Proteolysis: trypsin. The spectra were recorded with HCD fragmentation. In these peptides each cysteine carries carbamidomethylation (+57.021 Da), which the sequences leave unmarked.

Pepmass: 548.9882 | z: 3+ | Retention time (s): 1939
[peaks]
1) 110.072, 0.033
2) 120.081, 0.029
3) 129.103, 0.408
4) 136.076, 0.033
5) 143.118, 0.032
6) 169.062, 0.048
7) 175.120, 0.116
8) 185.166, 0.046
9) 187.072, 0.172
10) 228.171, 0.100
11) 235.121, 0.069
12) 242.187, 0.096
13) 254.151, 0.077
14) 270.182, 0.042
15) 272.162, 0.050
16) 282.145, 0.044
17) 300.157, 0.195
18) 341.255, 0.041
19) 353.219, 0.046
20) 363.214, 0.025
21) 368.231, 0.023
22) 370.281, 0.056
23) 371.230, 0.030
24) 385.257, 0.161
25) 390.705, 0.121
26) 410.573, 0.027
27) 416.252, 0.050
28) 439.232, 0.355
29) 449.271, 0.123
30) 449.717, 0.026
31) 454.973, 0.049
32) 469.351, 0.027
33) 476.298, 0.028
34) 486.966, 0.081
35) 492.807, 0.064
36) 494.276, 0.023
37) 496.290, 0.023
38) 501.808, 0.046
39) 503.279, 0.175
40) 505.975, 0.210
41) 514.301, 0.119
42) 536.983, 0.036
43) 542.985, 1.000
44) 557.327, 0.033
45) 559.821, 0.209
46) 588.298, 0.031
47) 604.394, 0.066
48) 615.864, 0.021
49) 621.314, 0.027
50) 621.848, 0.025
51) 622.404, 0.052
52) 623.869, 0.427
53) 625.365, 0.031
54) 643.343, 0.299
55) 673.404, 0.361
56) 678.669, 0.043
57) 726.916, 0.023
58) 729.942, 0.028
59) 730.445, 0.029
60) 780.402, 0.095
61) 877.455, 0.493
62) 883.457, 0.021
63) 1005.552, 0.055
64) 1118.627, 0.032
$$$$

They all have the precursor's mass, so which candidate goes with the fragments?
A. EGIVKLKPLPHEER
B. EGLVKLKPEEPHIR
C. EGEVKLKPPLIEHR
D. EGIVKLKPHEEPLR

Final answer: D, EGIVKLKPHEEPLR.

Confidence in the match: confident
Annotated peaks: 110.072 [imm. H] | 169.062 [b2-18] | 175.120 [y1] | 187.072 [b2] | 228.171 [internal VK] | 235.121 [internal PH] | 242.187 [internal KL] | 270.182 [internal GIV] | 272.162 [a3] | 282.145 [b3-18] | 300.157 [b3] | 341.255 [internal IVK] | 363.214 [internal KPH] | 368.231 [y3-17] | 370.281 [internal KLK] | 385.257 [y3] | 390.705 [y6^2] | 439.232 [y7^2] | 449.271 [y11^3] | 469.351 [internal VKLK] | 476.298 [internal LKPH] | 486.966 [y12^3] | 492.807 [b9-18^2] | 494.276 [y8-18^2] | 496.290 [y4-18] | 501.808 [b9^2] | 503.279 [y8^2] | 505.975 [y13^3] | 514.301 [y4] | 542.985 [precursor-18^3] | 557.327 [b10-18^2] | 559.821 [y9^2] | 621.848 [b11-18^2] | 623.869 [y10^2] | 643.343 [y5] | 673.404 [y11^2] | 726.916 [b13-18^2] | 729.942 [y12^2] | 730.445 [y12^2 isotope] | 780.402 [y6] | 877.455 [y7] | 1005.552 [y8] | 1118.627 [y9]